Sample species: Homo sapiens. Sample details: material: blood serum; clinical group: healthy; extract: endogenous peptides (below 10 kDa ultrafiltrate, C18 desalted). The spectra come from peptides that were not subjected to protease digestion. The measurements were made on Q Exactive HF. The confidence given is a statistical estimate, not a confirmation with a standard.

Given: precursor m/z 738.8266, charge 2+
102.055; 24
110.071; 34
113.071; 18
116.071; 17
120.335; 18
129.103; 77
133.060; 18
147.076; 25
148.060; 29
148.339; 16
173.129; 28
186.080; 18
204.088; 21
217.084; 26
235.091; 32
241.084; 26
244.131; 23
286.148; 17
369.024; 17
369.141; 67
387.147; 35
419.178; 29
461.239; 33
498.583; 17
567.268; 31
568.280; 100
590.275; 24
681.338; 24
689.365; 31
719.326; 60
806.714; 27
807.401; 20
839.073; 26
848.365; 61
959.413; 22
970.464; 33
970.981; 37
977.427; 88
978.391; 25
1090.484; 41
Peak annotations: 147.08 y1, 461.24 y4, 590.28 y5, 719.33 y6, 848.37 y7, 977.43 y8, 1090.48 y9, 387.15 b3, 286.15 y2-NH3, 959.41 y8-H2O, 241.08 b2-H2O, 369.14 b3-H2O, 102.06 a1
Proposed sequence: EEQLEEEESARQ (prob. 0.99)
Calculated monoisotopic mass: 1475.6376 Da | Error: +0.7 ppm | Share of listed intensity explained: 40% | Protein's organism: Homo sapiens | Neutral mass: 1475.639 Da | Order taken from the database: E1-Q3, S9-R11